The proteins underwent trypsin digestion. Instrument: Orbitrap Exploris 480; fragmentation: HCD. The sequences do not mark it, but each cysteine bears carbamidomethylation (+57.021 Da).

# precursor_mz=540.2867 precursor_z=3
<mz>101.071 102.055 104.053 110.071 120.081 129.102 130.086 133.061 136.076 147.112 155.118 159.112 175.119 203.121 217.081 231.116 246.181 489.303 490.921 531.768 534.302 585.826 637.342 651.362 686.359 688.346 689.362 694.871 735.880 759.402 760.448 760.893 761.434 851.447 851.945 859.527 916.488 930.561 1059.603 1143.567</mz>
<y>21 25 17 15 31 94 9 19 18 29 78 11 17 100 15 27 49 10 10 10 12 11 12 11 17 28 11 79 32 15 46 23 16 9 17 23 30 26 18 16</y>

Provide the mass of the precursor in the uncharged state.
Mass (neutral) 1617.838 Da, computed as (m/z − 1.00728) × 3.

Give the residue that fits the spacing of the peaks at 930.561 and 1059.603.
Measured gap 129.042 versus residue mass 129.043: a match to glutamate (E).

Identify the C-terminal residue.
Lysine, written K.

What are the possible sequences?
VMSNQEAVSAIKDVK [0.99]

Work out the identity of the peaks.
101.071 is imm. Q, 102.055 is imm. E, 104.053 is imm. M, 129.102 is y1-H2O+, 130.086 is y1-NH3+, 147.112 is y1+, 203.121 is a2+, 231.116 is b2+, 246.181 is y2+, 489.303 is y4+, 585.826 is y11-NH3++, 651.362 is y12++, 686.359 is y13-NH3++, 694.871 is y13++, 760.448 is y7+, 859.527 is y8+, 930.561 is y9+, 1059.603 is y10+

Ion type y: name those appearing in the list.
y1, y2, y4, y7, y8, y9, y10, y12 and y13.

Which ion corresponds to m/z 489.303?
The ion at m/z 489.303 is y4+, corresponding to the last 4 residues (KDVK), charge 1+.